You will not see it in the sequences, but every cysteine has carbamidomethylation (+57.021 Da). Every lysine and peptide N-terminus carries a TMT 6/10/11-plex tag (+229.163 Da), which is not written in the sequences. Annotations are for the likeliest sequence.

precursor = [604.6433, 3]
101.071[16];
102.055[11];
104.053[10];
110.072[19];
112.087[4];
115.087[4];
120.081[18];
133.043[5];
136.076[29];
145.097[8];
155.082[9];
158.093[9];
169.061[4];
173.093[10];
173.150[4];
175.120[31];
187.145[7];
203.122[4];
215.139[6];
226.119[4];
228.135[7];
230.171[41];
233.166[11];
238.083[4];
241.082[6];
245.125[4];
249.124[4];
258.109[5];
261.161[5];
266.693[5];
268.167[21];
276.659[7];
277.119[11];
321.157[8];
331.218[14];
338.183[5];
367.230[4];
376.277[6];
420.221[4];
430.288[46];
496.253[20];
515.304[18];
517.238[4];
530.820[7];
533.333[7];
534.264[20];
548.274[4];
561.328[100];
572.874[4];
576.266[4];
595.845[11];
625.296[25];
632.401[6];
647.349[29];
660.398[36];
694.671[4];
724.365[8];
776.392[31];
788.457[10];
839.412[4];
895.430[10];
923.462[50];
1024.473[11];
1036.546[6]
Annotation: 101.07 = imm. Q, 102.06 = imm. E, 104.05 = imm. M, 112.09 = imm. R-NH3, 136.08 = imm. Y, 158.09 = y1-NH3, 175.12 = y1, 228.14 = VQ internal, 230.17 = cleaved tag, 258.11 = QE internal, 321.16 = y2-NH3, 331.22 = b1, 338.18 = y2, 430.29 = b2, 496.25 = y4, 533.33 = a3, 561.33 = b3, 625.30 = y5, 632.40 = a4, 660.40 = b4, 724.37 = y6, 788.46 = b5, 895.43 = y8, 1024.47 = y9
Likeliest peptide: TVMVQEGNVESAYR
Estimated confidence: almost certain
Monoisotopic mass: 1810.9086 Da | Explained intensity: 55% | From protein: Small ribosomal subunit protein bS21m (MRPS21, P82921) | Protein positions: 11-24 | Residues the ladder does not order: G7-N8, S11-A12

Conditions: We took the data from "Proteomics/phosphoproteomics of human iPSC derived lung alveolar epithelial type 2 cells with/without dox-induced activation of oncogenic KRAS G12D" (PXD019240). Sample: Homo sapiens. Experimental condition: strain: iPSC line with NKX2-1 GFP and SFTPC tdTomato reporters; material: iPSC-derived alveolar epithelial type 2 cells; genotype: doxycycline-inducible KRAS G12D in AAVS1; extract: whole proteome; tmt mix: doxycycline vs vehicle. The protease used was trypsin. Analysis was carried out on Q Exactive HF-X. Processing: isotope clusters collapsed and converted to charge 1; other peaks left as measured.